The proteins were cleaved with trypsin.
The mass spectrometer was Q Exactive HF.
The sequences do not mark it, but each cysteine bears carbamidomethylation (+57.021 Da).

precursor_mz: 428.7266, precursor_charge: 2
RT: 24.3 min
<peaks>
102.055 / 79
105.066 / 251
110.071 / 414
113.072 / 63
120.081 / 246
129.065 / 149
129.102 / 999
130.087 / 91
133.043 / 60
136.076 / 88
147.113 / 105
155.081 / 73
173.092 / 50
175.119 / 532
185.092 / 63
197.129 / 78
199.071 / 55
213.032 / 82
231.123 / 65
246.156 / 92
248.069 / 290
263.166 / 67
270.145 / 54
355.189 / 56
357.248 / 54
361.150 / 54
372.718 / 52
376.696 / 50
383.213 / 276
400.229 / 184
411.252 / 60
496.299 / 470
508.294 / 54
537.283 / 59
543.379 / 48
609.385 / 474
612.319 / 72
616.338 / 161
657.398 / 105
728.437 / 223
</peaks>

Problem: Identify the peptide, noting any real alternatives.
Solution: SCLLHAR (99%)

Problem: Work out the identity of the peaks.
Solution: 110.07 [immonium H] | 133.04 [immonium C(cam)] | 175.12 [y1] | 246.16 [y2] | 248.07 [b2] | 361.15 [b3] | 376.70 [y6-NH3++] | 383.21 [y3] | 496.30 [y4] | 609.39 [y5]

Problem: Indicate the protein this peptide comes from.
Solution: WD repeat-containing protein 72 (WDR72, Q3MJ13), residues 548 to 554.

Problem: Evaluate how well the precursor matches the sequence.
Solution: Calculated m/z 428.7265 implies an error of +0.2 ppm.

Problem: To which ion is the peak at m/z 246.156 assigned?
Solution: The peak at m/z 246.156 comes from y2, that is, the last 2 residues (AR), charge 1+.